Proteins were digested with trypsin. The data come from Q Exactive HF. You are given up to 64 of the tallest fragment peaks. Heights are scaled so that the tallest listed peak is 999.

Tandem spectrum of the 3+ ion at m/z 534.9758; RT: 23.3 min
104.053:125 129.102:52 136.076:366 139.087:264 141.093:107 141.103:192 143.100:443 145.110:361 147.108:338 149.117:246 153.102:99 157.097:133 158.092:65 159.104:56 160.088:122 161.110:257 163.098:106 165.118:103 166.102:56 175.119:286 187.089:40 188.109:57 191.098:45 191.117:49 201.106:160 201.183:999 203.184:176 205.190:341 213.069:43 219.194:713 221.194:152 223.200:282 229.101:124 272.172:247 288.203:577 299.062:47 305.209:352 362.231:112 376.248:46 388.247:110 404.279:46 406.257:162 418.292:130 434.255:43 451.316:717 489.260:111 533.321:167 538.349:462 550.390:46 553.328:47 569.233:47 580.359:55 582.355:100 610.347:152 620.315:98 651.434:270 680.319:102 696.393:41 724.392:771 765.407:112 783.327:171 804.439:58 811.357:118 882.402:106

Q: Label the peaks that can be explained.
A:
451.32,y1
538.35,y2
651.43,y3
406.26,b1
553.33,b2
610.35,b3
724.39,b4
582.36,a3
696.39,a4
104.05,imm M
305.21,whole tag

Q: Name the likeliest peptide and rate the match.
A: (itraq8)-TFGNPMLSK(itraq8)
Confidence: firm, 99%